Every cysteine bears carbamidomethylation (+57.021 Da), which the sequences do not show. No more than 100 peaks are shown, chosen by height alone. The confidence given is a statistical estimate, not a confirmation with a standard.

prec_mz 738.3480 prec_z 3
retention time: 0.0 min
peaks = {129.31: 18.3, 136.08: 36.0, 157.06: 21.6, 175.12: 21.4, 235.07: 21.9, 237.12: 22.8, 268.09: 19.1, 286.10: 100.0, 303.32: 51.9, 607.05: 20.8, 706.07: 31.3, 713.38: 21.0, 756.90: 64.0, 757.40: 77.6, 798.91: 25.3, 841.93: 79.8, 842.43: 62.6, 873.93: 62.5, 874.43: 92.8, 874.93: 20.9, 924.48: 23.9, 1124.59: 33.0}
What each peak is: y(1) +R = 175.12, y(7) = 924.48, y(9) +SL = 1124.59, y(12)(2+) +STL = 713.38, y(13)(2+) +S = 756.90, y(15)(2+) +SM[Oxidation] = 873.93, y(15)-64(2+) = 841.93, b(3)-18 = 286.10, int SM[Oxidation] = 235.07, Imm-Y = 136.08, y(13)(2+)+i = 757.40, y(15)-64(2+)+i = 842.43, y(15)(2+)+i = 874.43, y(15)(2+)+2i = 874.93
Likeliest peptide: DSTYSM[Oxidation]SSTLSLTKVEYER
Estimated confidence: 90%
Elemental formula: C93H149N23O37S | Calculated monoisotopic mass: 2212.0205 Da | Precursor mass error: +0.7 ppm | Precursor neutral mass: 2212.022 Da | Order taken from the database: D1-Y4, S5-M6, S8-L10, S11-L12, T13-E18

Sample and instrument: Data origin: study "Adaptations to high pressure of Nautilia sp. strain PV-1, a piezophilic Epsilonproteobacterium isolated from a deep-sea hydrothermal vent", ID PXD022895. Taxonomy: Nautilia sp. PV-1. The protease used was trypsin. MS instrument: Q Exactive HF.